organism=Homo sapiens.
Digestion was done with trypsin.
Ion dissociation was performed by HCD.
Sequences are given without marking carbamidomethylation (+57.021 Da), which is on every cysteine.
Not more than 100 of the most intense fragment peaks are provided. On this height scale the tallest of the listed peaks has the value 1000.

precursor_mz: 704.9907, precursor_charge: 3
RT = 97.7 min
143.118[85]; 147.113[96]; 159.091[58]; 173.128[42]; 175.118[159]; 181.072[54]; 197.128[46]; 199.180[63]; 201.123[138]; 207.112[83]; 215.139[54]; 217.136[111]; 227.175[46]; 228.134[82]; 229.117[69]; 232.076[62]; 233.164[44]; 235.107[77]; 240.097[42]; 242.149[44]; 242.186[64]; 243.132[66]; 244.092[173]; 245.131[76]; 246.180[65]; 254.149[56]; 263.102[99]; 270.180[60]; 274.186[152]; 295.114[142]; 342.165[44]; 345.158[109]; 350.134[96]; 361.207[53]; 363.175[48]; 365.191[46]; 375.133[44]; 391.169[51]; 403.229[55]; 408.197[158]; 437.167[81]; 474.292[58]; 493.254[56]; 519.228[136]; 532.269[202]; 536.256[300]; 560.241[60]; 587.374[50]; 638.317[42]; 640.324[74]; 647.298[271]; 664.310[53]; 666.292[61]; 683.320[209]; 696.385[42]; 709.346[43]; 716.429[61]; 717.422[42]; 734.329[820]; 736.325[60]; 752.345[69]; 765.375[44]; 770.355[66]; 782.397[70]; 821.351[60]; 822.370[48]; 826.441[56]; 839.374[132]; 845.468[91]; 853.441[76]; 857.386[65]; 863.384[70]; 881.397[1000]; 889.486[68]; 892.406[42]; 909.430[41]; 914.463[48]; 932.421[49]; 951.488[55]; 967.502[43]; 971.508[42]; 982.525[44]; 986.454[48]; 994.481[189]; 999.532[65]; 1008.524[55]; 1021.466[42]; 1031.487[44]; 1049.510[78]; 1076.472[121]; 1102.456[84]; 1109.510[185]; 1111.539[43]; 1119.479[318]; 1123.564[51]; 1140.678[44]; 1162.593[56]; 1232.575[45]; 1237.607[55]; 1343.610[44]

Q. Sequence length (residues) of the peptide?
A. Length: 17 residues.

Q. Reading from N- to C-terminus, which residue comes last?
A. The residue is arginine (R).

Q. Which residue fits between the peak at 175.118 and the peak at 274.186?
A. The peaks are 99.068 apart, matching valine (V) with residue mass 99.068.

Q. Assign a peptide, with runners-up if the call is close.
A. (+43.01)-HNIQFSSFDIFSDEEVR
How sure: near certain

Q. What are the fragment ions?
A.
| m/z | ion |
|---|---|
| 175.118 | y1 |
| 274.186 | y2 |
| 403.229 | y3 |
| 532.269 | y4 |
| 647.298 | y5 |
| 734.329 | y6 |
| 881.397 | y7 |
| 994.481 | y8 |
| 1109.510 | y9 |
| 1343.610 | y11 |
| 181.072 | b1 |
| 295.114 | b2 |
| 408.197 | b3 |
| 536.256 | b4 |
| 683.320 | b5 |
| 342.165 | b5++ |
| 770.355 | b6 |
| 857.386 | b7 |
| 1119.479 | b9 |
| 560.241 | b9++ |
| 1232.575 | b10 |
| 863.384 | y7-H2O |
| 391.169 | b3-NH3 |
| 519.228 | b4-NH3 |
| 666.292 | b5-NH3 |
| 752.345 | b6-H2O |
| 839.374 | b7-H2O |
| 986.454 | b8-H2O |
| 1102.456 | b9-NH3 |
| 201.123 | internal DI-CO |
| 207.112 | internal FS-CO |
| 228.134 | internal NI |
| 229.117 | internal DI |
| 235.107 | internal FS |
| 242.149 | internal IQ |
| 263.102 | internal FD |
| 350.134 | internal SFD |
| 437.167 | internal SSFD |

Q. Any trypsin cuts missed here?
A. Missed cleavages: none.

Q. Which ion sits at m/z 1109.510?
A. Ion: y9. m/z: 1109.510. Corresponds to the last 9 residues (DIFSDEEVR), charge 1+.

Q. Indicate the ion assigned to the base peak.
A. Ion y7 is the peak at m/z 881.397: the last 7 residues (FSDEEVR), charge 1+.

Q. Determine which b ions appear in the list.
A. b1, b2, b3, b4, b5, b6, b7, b9 and b10.